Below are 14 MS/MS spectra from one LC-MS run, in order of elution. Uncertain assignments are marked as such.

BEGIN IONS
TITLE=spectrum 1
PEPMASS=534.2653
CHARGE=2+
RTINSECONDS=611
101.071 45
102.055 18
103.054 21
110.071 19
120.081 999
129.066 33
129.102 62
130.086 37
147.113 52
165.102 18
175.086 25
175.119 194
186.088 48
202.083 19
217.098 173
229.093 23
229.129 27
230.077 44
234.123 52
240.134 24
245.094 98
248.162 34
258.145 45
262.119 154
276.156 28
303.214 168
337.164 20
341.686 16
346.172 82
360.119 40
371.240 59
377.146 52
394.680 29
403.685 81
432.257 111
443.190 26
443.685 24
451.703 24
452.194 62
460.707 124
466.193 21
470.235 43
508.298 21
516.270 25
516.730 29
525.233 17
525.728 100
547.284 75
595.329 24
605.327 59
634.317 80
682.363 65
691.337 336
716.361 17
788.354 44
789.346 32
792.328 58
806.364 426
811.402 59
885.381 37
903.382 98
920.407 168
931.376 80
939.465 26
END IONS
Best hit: GAGAESSHPVR
Match probability: 90%
Alternative assignments: nothing close
Modified residues: none; Elemental formula: C43H70N16O16; Bond coverage: 8 of 10; Precursor neutral mass: 1066.516 Da
Identified fragments: 175.119 y1, 371.240 y3, 508.298 y4, 595.329 y5, 682.363 y6, 341.686 y6²⁺, 811.402 y7, 939.465 y9, 470.235 y9²⁺, 129.066 b2, 186.088 b3, 101.071 a2, 102.055 immonium E, 110.071 immonium H

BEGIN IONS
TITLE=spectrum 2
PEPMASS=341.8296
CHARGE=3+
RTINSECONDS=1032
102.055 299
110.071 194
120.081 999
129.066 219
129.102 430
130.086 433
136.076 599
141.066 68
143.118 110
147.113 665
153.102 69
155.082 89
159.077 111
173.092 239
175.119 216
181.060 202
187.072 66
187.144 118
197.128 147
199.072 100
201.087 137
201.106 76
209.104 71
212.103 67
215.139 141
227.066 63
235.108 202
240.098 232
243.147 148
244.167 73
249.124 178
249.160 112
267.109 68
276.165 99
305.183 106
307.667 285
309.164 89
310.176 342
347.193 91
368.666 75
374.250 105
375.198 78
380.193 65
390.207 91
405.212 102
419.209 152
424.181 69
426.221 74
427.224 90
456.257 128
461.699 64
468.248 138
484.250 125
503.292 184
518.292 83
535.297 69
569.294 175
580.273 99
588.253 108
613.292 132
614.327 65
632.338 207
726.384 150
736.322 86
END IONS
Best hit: DEFEERAK
Match probability: 60%
Alternative assignments: EDFEEARK, probability 30%
Precursor neutral mass: 1022.467 Da
Identified fragments (first sequence): 147.113 y1, 374.250 y3, 503.292 y4, 632.338 y5, 390.207 y6²⁺, 129.102 y1-H2O, 130.086 y1-NH3, 243.147 y4-H2O²⁺, 614.327 y5-H2O, 307.667 y5-H2O²⁺, 227.066 b2-H2O, 102.055 immonium E, 120.081 immonium F

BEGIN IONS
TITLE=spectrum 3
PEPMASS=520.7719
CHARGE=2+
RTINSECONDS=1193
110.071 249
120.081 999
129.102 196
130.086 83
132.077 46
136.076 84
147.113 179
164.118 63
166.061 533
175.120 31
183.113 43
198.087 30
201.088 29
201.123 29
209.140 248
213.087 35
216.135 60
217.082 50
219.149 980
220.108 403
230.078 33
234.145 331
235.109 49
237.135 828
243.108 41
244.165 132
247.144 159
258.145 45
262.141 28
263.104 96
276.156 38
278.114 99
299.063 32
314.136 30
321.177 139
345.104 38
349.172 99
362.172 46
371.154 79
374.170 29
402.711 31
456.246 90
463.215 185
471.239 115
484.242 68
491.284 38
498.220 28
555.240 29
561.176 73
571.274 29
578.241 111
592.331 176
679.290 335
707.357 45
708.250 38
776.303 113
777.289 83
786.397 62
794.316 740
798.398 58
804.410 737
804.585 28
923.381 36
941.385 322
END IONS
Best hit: HVTEPKDSK
Match probability: 90%
Alternative assignments: nothing close
Modified residues: none; Elemental formula: C44H73N13O16; Bond coverage: 4 of 8; Precursor neutral mass: 1039.529 Da
Identified fragments: 147.113 y1, 234.145 y2, 349.172 y3, 804.410 y7, 402.711 y7²⁺, 237.135 b2, 129.102 y1-H2O, 130.086 y1-NH3, 216.135 y2-H2O, 786.397 y7-H2O, 209.140 a2, 456.246 TEPK internal, 110.071 immonium H

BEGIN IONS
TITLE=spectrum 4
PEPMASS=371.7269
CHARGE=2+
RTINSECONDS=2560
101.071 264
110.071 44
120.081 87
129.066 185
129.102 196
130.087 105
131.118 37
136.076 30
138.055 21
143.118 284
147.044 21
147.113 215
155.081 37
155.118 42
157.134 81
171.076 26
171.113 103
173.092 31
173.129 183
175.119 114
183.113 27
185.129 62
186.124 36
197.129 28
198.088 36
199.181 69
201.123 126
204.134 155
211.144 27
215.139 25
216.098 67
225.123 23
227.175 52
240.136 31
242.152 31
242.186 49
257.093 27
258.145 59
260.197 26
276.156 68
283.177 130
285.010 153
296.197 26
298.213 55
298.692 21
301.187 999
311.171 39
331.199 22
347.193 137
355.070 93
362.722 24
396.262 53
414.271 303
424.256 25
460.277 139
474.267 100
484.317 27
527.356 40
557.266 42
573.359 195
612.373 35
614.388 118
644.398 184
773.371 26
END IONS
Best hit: GASLLPGK
Match probability: 99%
Alternative assignments: nothing close
Modified residues: none; Elemental formula: C33H59N9O10; Bond coverage: 6 of 7; Precursor neutral mass: 741.439 Da
Identified fragments: 147.113 y1, 204.134 y2, 301.187 y3, 414.271 y4, 527.356 y5, 614.388 y6, 129.066 b2, 216.098 b3, 129.102 y1-H2O, 130.087 y1-NH3, 186.124 y2-H2O, 283.177 y3-H2O, 396.262 y4-H2O, 298.692 y6-H2O²⁺, 198.088 b3-H2O, 311.171 b4-H2O, 424.256 b5-H2O, 101.071 a2, 362.722 p-H2O²⁺, 155.081 PG internal, 173.129 SL-CO internal, 183.113 SL-H2O internal, 199.181 LL-CO internal, 201.123 SL internal, 211.144 LP internal, 227.175 LL internal

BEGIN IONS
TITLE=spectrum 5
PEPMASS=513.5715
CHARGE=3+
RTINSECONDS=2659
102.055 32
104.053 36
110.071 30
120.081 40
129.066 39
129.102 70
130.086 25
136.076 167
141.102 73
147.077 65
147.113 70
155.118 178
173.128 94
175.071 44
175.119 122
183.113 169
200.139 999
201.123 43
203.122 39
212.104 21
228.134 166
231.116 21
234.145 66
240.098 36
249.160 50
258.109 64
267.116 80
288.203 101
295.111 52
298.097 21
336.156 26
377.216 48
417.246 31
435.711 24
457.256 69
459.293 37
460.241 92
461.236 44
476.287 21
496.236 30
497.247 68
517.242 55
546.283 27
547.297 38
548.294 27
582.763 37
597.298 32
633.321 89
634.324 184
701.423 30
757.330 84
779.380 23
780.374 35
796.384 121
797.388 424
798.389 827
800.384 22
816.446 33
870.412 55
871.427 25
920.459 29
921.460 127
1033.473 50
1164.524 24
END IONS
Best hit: SSTVMYIC[Carbamidomethyl]HPESK
Match probability: 99%
Alternative assignments: nothing close
Modified residues: carbamidomethylation on C8; Elemental formula: C65H103N17O22S2; Bond coverage: 9 of 12; Precursor neutral mass: 1537.693 Da
Identified fragments: 147.113 y1, 234.145 y2, 460.241 y4, 597.298 y5, 757.330 y6, 870.412 y7, 435.711 y7²⁺, 1033.473 y8, 517.242 y8²⁺, 1164.524 y9, 582.763 y9²⁺, 175.071 b2, 129.102 y1-H2O, 130.086 y1-NH3, 258.109 b3-H2O, 147.077 a2, 102.055 immonium E, 104.053 immonium M, 110.071 immonium H, 136.076 immonium Y

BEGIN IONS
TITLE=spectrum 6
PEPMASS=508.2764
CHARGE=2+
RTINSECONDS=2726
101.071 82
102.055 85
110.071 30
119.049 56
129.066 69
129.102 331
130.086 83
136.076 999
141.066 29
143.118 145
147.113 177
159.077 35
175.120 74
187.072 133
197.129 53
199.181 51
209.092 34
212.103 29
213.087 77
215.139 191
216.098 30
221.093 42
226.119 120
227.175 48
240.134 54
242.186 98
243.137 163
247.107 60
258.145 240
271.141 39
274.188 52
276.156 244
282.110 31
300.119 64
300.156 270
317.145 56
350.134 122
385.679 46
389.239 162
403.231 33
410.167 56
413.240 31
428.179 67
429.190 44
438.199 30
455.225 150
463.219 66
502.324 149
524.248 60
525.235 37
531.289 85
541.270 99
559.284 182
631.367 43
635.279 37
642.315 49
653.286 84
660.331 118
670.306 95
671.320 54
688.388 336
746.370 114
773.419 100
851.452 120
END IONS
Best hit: ELLEQEVR
Match probability: 90%
Alternative assignments: nothing close
Modified residues: none; Elemental formula: C43H74N12O16; Bond coverage: 6 of 7; Precursor neutral mass: 1014.538 Da
Identified fragments: 175.120 y1, 274.188 y2, 403.231 y3, 531.289 y4, 660.331 y5, 773.419 y6, 243.137 b2, 642.315 y5-H2O, 102.055 a1, 215.139 a2, 101.071 immonium Q

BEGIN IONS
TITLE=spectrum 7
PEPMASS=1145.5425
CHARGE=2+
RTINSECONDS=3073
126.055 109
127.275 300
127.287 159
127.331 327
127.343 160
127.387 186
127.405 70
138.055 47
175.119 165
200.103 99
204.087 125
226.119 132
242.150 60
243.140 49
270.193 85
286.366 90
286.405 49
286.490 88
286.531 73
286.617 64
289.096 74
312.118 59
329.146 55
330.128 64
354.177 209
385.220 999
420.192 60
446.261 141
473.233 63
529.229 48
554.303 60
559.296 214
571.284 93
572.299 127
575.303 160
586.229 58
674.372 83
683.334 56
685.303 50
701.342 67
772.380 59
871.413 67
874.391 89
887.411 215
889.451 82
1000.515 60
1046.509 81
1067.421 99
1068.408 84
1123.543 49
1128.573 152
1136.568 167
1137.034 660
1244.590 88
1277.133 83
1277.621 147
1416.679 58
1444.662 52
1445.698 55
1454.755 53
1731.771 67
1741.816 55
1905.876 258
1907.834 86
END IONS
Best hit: RLDGESSELQEQMVEQQQR
Match probability: 90%
Alternative assignments: nothing close
Modified residues: none; Elemental formula: C91H152N30O37S; Bond coverage: 7 of 18; Precursor neutral mass: 2289.070 Da
Identified fragments: 175.119 y1, 559.296 y4, 1046.509 y8, 1416.679 y11, 1905.876 y16, 270.193 b2, 385.220 b3, 571.284 b5, 874.391 b8, 1244.590 b11, 1731.771 b15, 1137.034 p-NH3²⁺
Looks chimeric with: AQEEAPQQPEAAAAVTTPVTPAGHGHPEANSNEK (3+, m/z 1145.55): 200.103 b2, 329.146 b3, 529.229 b5, 1444.662 y14, 1741.816 y17

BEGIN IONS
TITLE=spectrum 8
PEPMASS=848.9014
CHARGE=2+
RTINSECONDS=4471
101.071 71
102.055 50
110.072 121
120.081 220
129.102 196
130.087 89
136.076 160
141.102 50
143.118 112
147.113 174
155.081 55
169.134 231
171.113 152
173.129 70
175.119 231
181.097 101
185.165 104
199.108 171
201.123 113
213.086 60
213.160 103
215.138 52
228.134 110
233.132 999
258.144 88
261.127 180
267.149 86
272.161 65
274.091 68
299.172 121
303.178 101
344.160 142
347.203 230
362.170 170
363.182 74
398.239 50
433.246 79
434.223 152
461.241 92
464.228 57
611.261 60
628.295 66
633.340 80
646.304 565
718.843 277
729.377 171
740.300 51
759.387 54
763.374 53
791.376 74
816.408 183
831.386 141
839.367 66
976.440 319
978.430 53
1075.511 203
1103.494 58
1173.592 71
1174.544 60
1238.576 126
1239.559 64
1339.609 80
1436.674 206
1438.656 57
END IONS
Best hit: M[Oxidation]LPTYVC[Carbamidomethyl]GLPDGTEK
Match probability: 99%
Alternative assignments: nothing close
Modified residues: oxidation on M1 and carbamidomethylation on C7; Elemental formula: C73H117N17O25S2; Bond coverage: 10 of 14; Precursor neutral mass: 1695.788 Da
Identified fragments: 147.113 y1, 434.223 y4, 646.304 y6, 759.387 y7, 816.408 y8, 976.440 y9, 1075.511 y10, 1238.576 y11, 1339.609 y12, 1436.674 y13, 718.843 y13²⁺, 261.127 b2, 129.102 y1-H2O, 130.087 y1-NH3, 258.144 y2-H2O, 628.295 y6-H2O, 233.132 a2, 143.118 GL-CO internal, 171.113 GL internal, 181.097 PT-H2O internal, 199.108 PT internal, 213.086 PD internal, 344.160 PTY-H2O internal, 362.170 PTY internal, 461.241 PTYV internal, 102.055 immonium E, 136.076 immonium Y

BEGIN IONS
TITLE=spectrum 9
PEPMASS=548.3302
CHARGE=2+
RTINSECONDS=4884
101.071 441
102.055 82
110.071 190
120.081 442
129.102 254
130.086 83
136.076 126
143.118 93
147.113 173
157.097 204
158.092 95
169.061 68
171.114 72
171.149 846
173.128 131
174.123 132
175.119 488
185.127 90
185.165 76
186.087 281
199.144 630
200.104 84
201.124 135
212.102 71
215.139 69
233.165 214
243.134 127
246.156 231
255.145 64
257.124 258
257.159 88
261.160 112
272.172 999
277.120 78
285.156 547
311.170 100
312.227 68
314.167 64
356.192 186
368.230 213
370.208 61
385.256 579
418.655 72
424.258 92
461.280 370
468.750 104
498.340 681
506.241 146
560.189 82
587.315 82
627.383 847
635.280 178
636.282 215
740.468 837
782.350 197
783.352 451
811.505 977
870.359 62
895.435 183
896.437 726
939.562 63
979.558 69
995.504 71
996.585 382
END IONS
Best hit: VGQALELPLR
Match probability: 99%
Alternative assignments: nothing close
Modified residues: none; Elemental formula: C49H86N14O14; Bond coverage: 8 of 9; Precursor neutral mass: 1094.646 Da
Identified fragments: 175.119 y1, 385.256 y3, 498.340 y4, 627.383 y5, 740.468 y6, 811.505 y7, 939.562 y8, 996.585 y9, 157.097 b2, 285.156 b3, 356.192 b4, 158.092 y1-NH3, 368.230 y3-NH3, 461.280 y8-H2O²⁺, 979.558 y9-NH3, 129.102 a2, 257.159 a3, 185.127 AL internal, 186.087 GQ internal, 200.104 QA internal, 215.139 LE-CO internal, 243.134 LE internal, 257.124 GQA internal, 370.208 GQAL internal, 101.071 immonium Q, 102.055 immonium E
Looks chimeric with: VVLFEMEAR (2+, m/z 547.29): 199.144 b2, 246.156 y2, 312.227 b3, 506.241 y4, 635.280 y5, 782.350 y6, 895.435 y7

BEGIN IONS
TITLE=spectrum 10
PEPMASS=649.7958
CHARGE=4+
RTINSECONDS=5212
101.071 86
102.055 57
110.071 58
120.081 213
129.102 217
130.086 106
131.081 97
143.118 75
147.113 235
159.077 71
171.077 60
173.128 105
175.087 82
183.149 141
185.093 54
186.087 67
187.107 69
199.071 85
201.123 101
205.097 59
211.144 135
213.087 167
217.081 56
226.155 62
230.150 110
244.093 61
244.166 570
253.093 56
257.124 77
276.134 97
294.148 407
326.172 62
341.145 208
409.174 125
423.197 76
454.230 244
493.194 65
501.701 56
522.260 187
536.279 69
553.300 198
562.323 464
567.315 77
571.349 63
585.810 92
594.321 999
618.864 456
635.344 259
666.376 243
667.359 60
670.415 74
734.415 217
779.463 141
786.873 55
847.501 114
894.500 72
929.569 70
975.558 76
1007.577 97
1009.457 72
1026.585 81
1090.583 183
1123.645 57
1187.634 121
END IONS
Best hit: QTM[Oxidation]SHDSQAVASSLQSC[Carbamidomethyl]FSHLMK
Match probability: 55%
Alternative assignments: QTMSHDSQAVASSLQSC[Carbamidomethyl]FSHLM[Oxidation]K, probability 5%
Precursor neutral mass: 2595.154 Da
Identified fragments (first sequence): 147.113 y1, 1009.457 y8, 501.701 b9²⁺, 129.102 y1-H2O, 130.086 y1-NH3, 213.087 b2-NH3, 493.194 b9-NH3²⁺, 101.071 a1, 110.071 immonium H, 120.081 immonium F

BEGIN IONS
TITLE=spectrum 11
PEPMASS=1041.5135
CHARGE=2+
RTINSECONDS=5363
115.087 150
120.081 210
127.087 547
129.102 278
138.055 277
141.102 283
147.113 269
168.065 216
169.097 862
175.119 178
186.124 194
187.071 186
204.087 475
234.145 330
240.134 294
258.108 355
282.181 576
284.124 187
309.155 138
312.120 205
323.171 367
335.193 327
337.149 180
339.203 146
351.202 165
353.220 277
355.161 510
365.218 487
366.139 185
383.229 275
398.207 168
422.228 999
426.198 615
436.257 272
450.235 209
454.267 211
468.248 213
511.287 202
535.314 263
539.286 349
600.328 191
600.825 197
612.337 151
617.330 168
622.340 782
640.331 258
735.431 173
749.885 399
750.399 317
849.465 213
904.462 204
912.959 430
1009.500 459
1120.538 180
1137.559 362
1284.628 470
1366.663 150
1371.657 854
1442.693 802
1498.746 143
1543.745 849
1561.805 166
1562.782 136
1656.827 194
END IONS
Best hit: ADAPALTASFQC[Carbamidomethyl]NLSLSTSK
Match probability: 99%
Alternative assignments: nothing close
Modified residues: carbamidomethylation on C12; Elemental formula: C88H144N24O32S; Bond coverage: 18 of 19; Precursor neutral mass: 2081.012 Da
Identified fragments: 147.113 y1, 234.145 y2, 335.193 y3, 422.228 y4, 535.314 y5, 622.340 y6, 735.431 y7, 849.465 y8, 1009.500 y9, 1137.559 y10, 1284.628 y11, 1371.657 y12, 1442.693 y13, 1543.745 y14, 1656.827 y15, 912.959 y17²⁺, 187.071 b2, 258.108 b3, 355.161 b4, 426.198 b5, 539.286 b6, 640.331 b7, 129.102 y1-H2O, 1120.538 y10-NH3, 337.149 b4-H2O, 398.207 a5, 511.287 a6, 612.337 a7, 141.102 AP-CO internal, 169.097 AP internal, 240.134 APA internal, 282.181 PAL internal, 284.124 DAP internal, 353.220 APAL internal, 383.229 PALT internal, 454.267 PALTA internal, 120.081 immonium F

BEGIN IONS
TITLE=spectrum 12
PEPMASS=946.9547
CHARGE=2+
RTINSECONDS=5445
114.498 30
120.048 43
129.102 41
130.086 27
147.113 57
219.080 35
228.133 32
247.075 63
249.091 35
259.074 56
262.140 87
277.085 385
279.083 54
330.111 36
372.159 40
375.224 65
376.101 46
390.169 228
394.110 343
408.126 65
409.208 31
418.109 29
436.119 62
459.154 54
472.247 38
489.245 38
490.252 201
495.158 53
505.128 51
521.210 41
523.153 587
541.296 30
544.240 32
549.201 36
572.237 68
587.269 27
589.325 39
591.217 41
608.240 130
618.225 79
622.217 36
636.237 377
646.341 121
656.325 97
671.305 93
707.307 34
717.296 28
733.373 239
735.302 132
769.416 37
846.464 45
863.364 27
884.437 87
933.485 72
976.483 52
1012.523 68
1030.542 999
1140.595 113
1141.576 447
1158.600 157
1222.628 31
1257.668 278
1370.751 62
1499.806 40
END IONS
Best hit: DMM[Oxidation]ELVQPSISGVDLDK
Match probability: 98%
Alternative assignments: nothing close
Modified residues: oxidation on M3; Elemental formula: C79H133N19O30S2; Bond coverage: 15 of 16; Precursor neutral mass: 1891.895 Da
Identified fragments: 147.113 y1, 262.140 y2, 375.224 y3, 490.252 y4, 589.325 y5, 646.341 y6, 733.373 y7, 846.464 y8, 933.485 y9, 1030.542 y10, 1158.600 y11, 1257.668 y12, 1370.751 y13, 1499.806 y14, 247.075 b2, 394.110 b3, 523.153 b4, 636.237 b5, 735.302 b6, 863.364 b7, 129.102 y1-H2O, 130.086 y1-NH3, 1012.523 y10-H2O, 1140.595 y11-H2O, 1141.576 y11-NH3, 330.111 b3-CH4SO, 376.101 b3-H2O, 459.154 b4-CH4SO, 572.237 b5-CH4SO, 618.225 b5-H2O, 671.305 b6-CH4SO, 717.296 b6-H2O, 219.080 a2, 495.158 a4, 608.240 a5, 707.307 a6, 228.133 VQ internal, 249.091 M[Oxidation]E-CO internal, 259.074 M[Oxidation]E-H2O internal, 277.085 M[Oxidation]E internal, 279.083 MM[Oxidation] internal, 372.159 M[Oxidation]EL-H2O internal, 390.169 M[Oxidation]EL internal, 408.126 MM[Oxidation]E internal, 521.210 MM[Oxidation]EL internal, 541.296 PSISGV internal

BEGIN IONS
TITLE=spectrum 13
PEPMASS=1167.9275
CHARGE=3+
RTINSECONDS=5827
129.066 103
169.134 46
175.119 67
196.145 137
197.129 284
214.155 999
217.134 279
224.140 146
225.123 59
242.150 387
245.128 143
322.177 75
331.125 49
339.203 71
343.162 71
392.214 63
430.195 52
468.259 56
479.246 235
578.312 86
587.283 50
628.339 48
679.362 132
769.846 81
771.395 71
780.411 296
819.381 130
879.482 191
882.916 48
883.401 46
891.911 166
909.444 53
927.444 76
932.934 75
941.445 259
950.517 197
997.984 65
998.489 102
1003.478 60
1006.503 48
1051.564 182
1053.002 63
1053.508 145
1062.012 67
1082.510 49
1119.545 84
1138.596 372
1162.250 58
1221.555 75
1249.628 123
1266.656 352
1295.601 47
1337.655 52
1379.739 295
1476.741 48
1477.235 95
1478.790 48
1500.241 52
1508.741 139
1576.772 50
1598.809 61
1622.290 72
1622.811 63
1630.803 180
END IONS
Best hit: QIPFPSGTPLHANSM[Oxidation]VSENVIQSTAVTTVSSGTK
Match probability: 90%
Alternative assignments: nothing close
Modified residues: oxidation on M15; Elemental formula: C150H245N41O53S; Bond coverage: 14 of 33; Precursor neutral mass: 3500.761 Da
Identified fragments: 392.214 y4, 479.246 y5, 578.312 y6, 679.362 y7, 780.411 y8, 879.482 y9, 950.517 y10, 1051.564 y11, 1138.596 y12, 1266.656 y13, 1379.739 y14, 1508.741 y30²⁺, 1630.803 y32²⁺, 242.150 b2, 339.203 b3, 1062.012 b20²⁺, 1249.628 y13-NH3, 1119.545 y22-H2O²⁺, 1476.741 y30-CH4SO²⁺, 1500.241 y30-NH3²⁺, 1598.809 y32-CH4SO²⁺, 1622.290 y32-NH3²⁺, 224.140 b2-H2O, 225.123 b2-NH3, 322.177 b3-NH3, 468.259 b4-H2O, 1576.772 b15-H2O, 1003.478 b19-H2O²⁺, 1053.002 b20-H2O²⁺, 1053.508 b20-NH3²⁺, 214.155 a2, 1162.250 p-NH3³⁺, 217.134 PF-CO internal, 245.128 PF internal, 331.125 SEN internal, 343.162 ENV internal, 430.195 VSEN internal, 587.283 PFPSGT internal, 1477.235 y30-CH4SO²⁺ isotope

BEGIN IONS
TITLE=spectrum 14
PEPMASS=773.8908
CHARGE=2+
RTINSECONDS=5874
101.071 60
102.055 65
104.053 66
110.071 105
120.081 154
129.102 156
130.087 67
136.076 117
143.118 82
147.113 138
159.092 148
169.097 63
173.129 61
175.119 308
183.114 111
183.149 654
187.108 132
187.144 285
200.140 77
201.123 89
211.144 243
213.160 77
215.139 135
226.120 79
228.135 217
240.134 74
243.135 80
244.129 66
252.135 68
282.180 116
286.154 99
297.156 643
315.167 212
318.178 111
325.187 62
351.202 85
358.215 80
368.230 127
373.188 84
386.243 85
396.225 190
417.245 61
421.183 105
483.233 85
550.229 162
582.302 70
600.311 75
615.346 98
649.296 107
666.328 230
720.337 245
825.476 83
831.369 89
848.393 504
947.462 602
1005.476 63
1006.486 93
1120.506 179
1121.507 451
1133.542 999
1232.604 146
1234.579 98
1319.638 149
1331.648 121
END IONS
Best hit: AGVSVWVQAVEMDR
Match probability: 99%
Alternative assignments: nothing close
Modified residues: none; Elemental formula: C67H107N19O21S; Bond coverage: 10 of 13; Precursor neutral mass: 1545.767 Da
Identified fragments: 175.119 y1, 421.183 y3, 550.229 y4, 649.296 y5, 720.337 y6, 848.393 y7, 947.462 y8, 1133.542 y9, 1232.604 y10, 1319.638 y11, 228.135 b3, 315.167 b4, 600.311 b6, 831.369 y7-NH3, 297.156 b4-H2O, 396.225 b5-H2O, 582.302 b6-H2O, 101.071 a2, 200.140 a3, 169.097 VS-H2O internal, 187.108 VS internal, 226.120 GVS-H2O internal, 244.129 GVS internal, 286.154 VW internal, 373.188 SVW internal, 102.055 immonium E, 104.053 immonium M, 159.092 immonium W

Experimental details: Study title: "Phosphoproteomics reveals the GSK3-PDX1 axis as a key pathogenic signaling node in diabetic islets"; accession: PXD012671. The study's record names Homo sapiens and Mus musculus. Conditions of this sample: material: pancreatic islets. For digestion, trypsin was used. Instrument = Q Exactive; fragmentation = HCD.